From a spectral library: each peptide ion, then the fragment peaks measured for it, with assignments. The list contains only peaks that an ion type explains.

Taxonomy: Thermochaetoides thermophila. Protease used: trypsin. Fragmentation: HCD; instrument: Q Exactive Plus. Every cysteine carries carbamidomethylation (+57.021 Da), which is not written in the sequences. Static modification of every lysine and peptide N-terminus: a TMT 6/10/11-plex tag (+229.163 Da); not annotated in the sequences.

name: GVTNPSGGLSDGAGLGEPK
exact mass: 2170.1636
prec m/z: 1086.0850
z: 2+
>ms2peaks
* 230.17 : 30.7 cleaved tag
* 287.19 : 7.7 b1
* 358.26 : 13.4 a2
* 376.27 : 6.6 y1
* 386.26 : 18.3 b2
* 459.31 : 3.2 a3
* 473.33 : 100.0 y2
* 487.31 : 15.6 b3
* 573.36 : 9.6 a4
* 601.35 : 48.3 b4
* 659.39 : 20.7 y4
* 698.40 : 4.0 b5
* 757.44 : 3.9 a6
* 772.48 : 4.8 y5
* 785.43 : 10.3 b6
* 785.92 : 3.2 y15^2
* 829.50 : 15.8 y6
* 842.46 : 8.1 b7
* 899.48 : 8.2 b8
* 957.56 : 45.0 y8
* 984.57 : 4.6 a9
* 1012.56 : 14.1 b9
* 1072.58 : 7.4 y9
* 1077.08 : 25.7 precursor-18^2
* 1099.59 : 4.5 b10
* 1159.62 : 8.1 y10
* 1214.62 : 34.0 b11
* 1271.63 : 6.2 b12
* 1272.69 : 3.2 y11
* 1329.72 : 4.9 y12
* 1342.68 : 6.7 b13
* 1386.74 : 6.6 y13
* 1399.70 : 3.2 b14
* 1473.76 : 3.5 y14
* 1512.78 : 7.2 b15
* 1552.81 : 3.0 y15-18
* 1569.81 : 3.2 b16
* 1570.82 : 22.7 y15
* 1698.85 : 11.3 b17
END
P(correct): 0.99